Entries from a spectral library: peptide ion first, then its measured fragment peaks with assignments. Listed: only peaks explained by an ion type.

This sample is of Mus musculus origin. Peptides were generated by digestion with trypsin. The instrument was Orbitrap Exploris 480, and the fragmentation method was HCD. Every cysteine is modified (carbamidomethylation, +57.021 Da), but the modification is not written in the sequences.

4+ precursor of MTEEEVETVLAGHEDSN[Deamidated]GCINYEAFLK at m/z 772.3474
120.081	186 "imm F"
129.103	180 "y(1)-H2O"
130.086	104 "y(1)-NH3"
133.043	385 "imm C(cam)"
136.076	262 "imm Y"
147.113	253 "y(1)"
173.129	88 "internal-TV-CO"
201.124	266 "internal-TV"
205.101	139 "a(2)"
215.085	90 "b(2)-H2O"
231.097	84 "internal-TE"
233.096	160 "b(2)"
259.093	138 "internal-EE"
260.197	156 "y(2)"
407.268	110 "y(3)"
478.196	89 "internal-NYEA"
478.302	232 "y(4)"
579.289	108 "y(9)²⁺"
607.343	359 "y(5)"
620.223	191 "b(5)"
719.296	162 "b(6)"
770.409	565 "y(6)"
848.342	111 "b(7)"
884.453	999 "y(7)"
899.395	122 "y(15)²⁺"
931.373	171 "b(8)-H2O"
949.382	135 "b(8)"
963.432	145 "y(17)²⁺"
997.539	201 "y(8)"
1048.450	91 "b(9)"
1214.555	109 "b(11)-H2O"
ID confidence: probable, 90%

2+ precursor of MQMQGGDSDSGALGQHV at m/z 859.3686
110.071	118 "imm H"
232.111	57 "a(2)"
243.081	160 "b(2)-NH3"
255.145	184 "y(2)"
260.107	999 "b(2)"
388.165	48 "internal-QMQ"
391.147	145 "b(3)"
440.226	182 "y(4)"
519.206	49 "b(4)"
553.309	112 "y(5)"
655.294	53 "y(14)-H2O²⁺"
664.308	48 "y(14)²⁺"
681.376	82 "y(7)"
721.310	51 "y(15)-NH3²⁺"
729.817	89 "y(15)²⁺"
768.402	154 "y(8)"
784.846	70 "y(16)-H2O²⁺"
883.427	65 "y(9)"
970.461	190 "y(10)"
1085.486	87 "y(11)"
1142.512	219 "y(12)"
1181.516	67 "y(13)-H2O"
1182.502	45 "y(13)-NH3"
1199.531	777 "y(13)"
1309.583	70 "y(14)-H2O"
1310.565	229 "y(14)-NH3"
1327.605	163 "y(14)"
1458.633	354 "y(15)"
ID confidence: confident, 99%

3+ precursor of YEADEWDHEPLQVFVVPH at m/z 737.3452
110.071	94 "imm H"
120.081	89 "imm F"
136.076	693 "imm Y"
156.077	251 "y(1)"
159.092	31 "imm W"
219.150	32 "internal-VF-CO"
235.119	315 "y(2)-H2O"
247.144	49 "internal-VF"
253.130	999 "y(2)"
265.119	483 "a(2)"
293.114	366 "b(2)"
339.204	33 "internal-PLQ"
346.212	30 "internal-VFV"
352.198	113 "y(3)"
364.151	40 "b(3)"
451.268	55 "y(4)"
479.179	29 "b(4)"
588.215	30 "b(9)²⁺"
598.337	97 "y(5)"
636.748	35 "b(10)²⁺"
684.409	26 "internal-PLQVFV"
693.289	28 "b(11)²⁺"
697.402	59 "y(6)"
757.316	77 "b(12)²⁺"
825.460	33 "y(7)"
959.445	59 "y(16)²⁺"
1035.618	50 "y(9)"
1046.382	23 "b(8)"
1175.428	88 "b(9)"
1385.564	73 "b(11)"
1513.643	32 "b(12)"
ID confidence: confident, 99%